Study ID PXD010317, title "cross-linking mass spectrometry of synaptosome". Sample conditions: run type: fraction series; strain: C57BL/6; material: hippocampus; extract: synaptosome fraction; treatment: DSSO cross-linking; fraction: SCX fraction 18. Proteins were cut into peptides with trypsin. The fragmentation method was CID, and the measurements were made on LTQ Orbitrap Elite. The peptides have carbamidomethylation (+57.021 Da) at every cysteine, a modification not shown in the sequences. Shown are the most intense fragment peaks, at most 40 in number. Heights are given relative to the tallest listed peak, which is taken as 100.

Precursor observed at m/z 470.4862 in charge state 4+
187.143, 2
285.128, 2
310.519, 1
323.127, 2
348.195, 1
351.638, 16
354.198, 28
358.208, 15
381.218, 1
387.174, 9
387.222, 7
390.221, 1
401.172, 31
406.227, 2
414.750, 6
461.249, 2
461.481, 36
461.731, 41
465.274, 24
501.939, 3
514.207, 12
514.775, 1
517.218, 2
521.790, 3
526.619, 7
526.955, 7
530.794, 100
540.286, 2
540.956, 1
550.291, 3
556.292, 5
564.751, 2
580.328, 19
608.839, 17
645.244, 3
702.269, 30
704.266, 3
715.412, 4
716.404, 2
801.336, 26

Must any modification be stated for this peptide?
No reportable modification.

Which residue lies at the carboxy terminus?
K = lysine.

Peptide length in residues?
The peptide has 16 residues.

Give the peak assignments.
715.412 = y6, 358.208 = y6^2, 414.750 = y7^2, 465.274 = y8^2, 310.519 = y8^3, 530.794 = y9^2, 354.198 = y9^3, 580.328 = y10^2, 387.222 = y10^3, 608.839 = y11^2, 406.227 = y11^3, 501.939 = y13^3, 540.286 = y14^3, 521.790 = y9-18^2, 514.207 = b4-18, 645.244 = b5-18, 323.127 = b5-18^2, 702.269 = b6-18, 351.638 = b6-18^2, 801.336 = b7-18, 401.172 = b7-18^2, 517.218 = b9-18^2

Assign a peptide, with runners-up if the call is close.
EMDRMGVMTLPSDLRK (99%)

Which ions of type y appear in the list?
y6, y7, y8, y9, y10, y11, y13 and y14.

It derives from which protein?
Liprin-alpha-2 (Ppfia2, Q8BSS9), residues 735 to 750.

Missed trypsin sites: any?
2 missed, following R4 and R15.

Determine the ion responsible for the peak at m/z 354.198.
The signal at m/z 354.198 is annotated y9^3: the last 9 residues (MTLPSDLRK), charge 3+.